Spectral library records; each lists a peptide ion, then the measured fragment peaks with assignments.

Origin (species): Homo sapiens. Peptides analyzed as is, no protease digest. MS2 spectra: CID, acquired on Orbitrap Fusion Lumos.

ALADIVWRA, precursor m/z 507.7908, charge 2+
151.078	8	?
157.134	3	a2
178.257	100	?
178.266	2	?
182.082	7	?
221.961	3	?
243.134	3	?
245.186	7	?
246.157	3	y2
253.119	6	?
256.165	2	b3
261.145	1	?
279.171	7	?
334.087	4	?
352.186	3	?
368.182	2	?
371.194	3	b4
373.245	3	?
376.188	13	?
378.077	3	?
396.088	3	?
417.189	1	?
425.715	4	?
432.236	11	y3
432.769	7	?
439.220	8	?
441.775	7	?
442.237	6	?
444.313	3	?
446.290	1	?
449.270	7	?
459.278	1	?
462.323	9	?
463.267	50	b8++
471.360	2	?
472.725	2	?
476.301	1	?
484.278	10	b5
489.274	12	?
489.369	12	?
489.805	6	?
490.298	23	?
491.058	1	?
492.055	1	?
531.305	13	y4
551.294	2	?
558.221	4	?
576.232	7	?
583.346	6	b6
585.376	1	?
641.400	3	?
644.387	4	y5
663.264	3	?
744.318	1	?
751.447	1	?
753.367	6	?
759.415	4	y6
762.334	11	?
768.466	3	?
769.457	5	?
770.382	4	?
830.454	7	y7
833.370	16	?
883.475	4	?
Chance of being right: 99%

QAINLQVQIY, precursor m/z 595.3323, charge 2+
178.245	3	?
178.251	31	?
178.261	73	?
178.269	3	?
182.081	4	y1
284.196	1	?
285.009	1	?
295.165	11	y2
313.187	1	b3
341.218	2	internal INL
355.070	10	?
356.192	1	internal NLQ
357.069	11	?
383.266	5	?
384.224	2	?
385.736	1	?
392.258	2	?
397.282	1	?
405.214	5	y3-H2O
406.197	3	y3-NH3
410.271	2	?
410.304	3	?
416.216	1	?
423.225	20	y3
425.314	1	?
426.301	3	?
427.230	3	b4
428.279	10	?
428.310	3	?
437.313	2	?
448.255	9	?
468.354	1	?
482.298	2	?
482.334	23	?
490.801	4	?
495.789	7	?
496.289	7	?
496.350	40	?
504.796	100	?
522.293	27	y4
524.383	3	?
540.315	14	b5
543.328	3	?
550.397	8	?
562.806	3	?
567.386	2	?
567.427	11	?
571.089	1	?
576.846	1	?
577.324	2	?
577.375	10	?
577.814	1	?
577.919	1	?
578.349	2	?
650.352	15	y5
668.374	29	b6
750.415	5	b7-NH3
763.434	3	y6
767.442	27	b7
877.483	5	y7
878.481	7	b8-NH3
895.502	34	b8
991.562	4	b9-NH3
1008.587	24	b9
Chance of being right: 99%

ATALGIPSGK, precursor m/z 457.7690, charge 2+
145.097	4	a2
151.074	4	?
155.082	4	b2-H2O
159.113	7	?
166.086	3	?
173.092	7	b2
173.129	3	?
178.257	44	?
181.098	4	?
187.108	4	y2-NH3
226.119	22	b3-H2O
244.129	2	b3
244.166	2	?
249.160	2	?
277.155	2	?
292.130	9	?
312.192	5	?
329.219	22	a4
334.729	3	?
335.173	3	?
335.230	8	?
336.157	5	?
339.203	4	b4-H2O
357.214	32	b4
357.242	4	?
363.884	4	?
364.185	4	?
371.727	9	y8++
388.220	56	y4
396.226	4	b5-H2O
408.847	17	?
409.181	9	?
414.235	8	b5
414.851	3	?
418.238	6	?
426.751	5	?
426.851	4	?
429.258	4	?
435.226	3	?
440.183	6	?
451.862	3	?
452.587	3	?
480.214	3	?
499.326	3	a6
501.304	16	y5
507.712	2	?
509.309	16	b6-H2O
527.320	29	b6
535.729	11	?
558.326	100	y6
570.362	3	?
579.280	5	?
584.820	3	?
585.325	10	?
586.378	3	?
591.249	3	?
600.252	45	?
605.323	3	?
650.776	3	?
671.412	22	y7
728.432	27	?
730.421	3	?
742.448	30	y8
749.384	4	?
Chance of being right: 99%